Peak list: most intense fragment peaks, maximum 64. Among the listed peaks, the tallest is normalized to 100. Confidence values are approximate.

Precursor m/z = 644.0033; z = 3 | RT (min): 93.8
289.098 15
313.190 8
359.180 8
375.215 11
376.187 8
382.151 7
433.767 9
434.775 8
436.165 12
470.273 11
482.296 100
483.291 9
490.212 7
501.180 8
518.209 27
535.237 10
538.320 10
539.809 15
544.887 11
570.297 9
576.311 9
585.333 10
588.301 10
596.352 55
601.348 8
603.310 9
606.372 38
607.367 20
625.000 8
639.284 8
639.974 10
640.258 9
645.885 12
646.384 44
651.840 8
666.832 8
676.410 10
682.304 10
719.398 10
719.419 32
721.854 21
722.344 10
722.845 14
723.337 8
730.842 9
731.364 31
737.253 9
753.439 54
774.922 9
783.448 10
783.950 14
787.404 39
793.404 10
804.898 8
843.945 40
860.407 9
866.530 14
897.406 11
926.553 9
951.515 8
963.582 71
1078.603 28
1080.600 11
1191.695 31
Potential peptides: {"GFC(cam)QFVLDPIFK(cam)VFR": 0.70, "something unlisted": 0.30}
Measured neutral mass: 1928.988 Da
Fragment annotation:
y7^2 482.30
y7 963.58
y9^2 596.35
y5 753.44
y4 606.37
y11^2 719.42
y9 1191.70
y8 1078.60
y8^2 539.81
internal C(cam)Q 289.10
y12^2 iso1 783.95
y6 866.53
internal FC(cam)Q 436.17
y10^2 645.89
internal C(cam)QFV 535.24
y12^2 783.45
b5 640.26
y6^2 433.77
y14^3 625.00

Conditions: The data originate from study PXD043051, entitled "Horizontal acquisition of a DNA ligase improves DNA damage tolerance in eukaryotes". The sample originates from Adineta vaga. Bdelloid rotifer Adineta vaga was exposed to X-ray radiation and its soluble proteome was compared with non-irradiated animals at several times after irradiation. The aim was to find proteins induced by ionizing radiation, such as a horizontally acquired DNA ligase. Experimental condition: material: whole animal soluble protein extract. The protein sample was treated with trypsin for digestion. Mass spectrometer used: timsTOF Pro.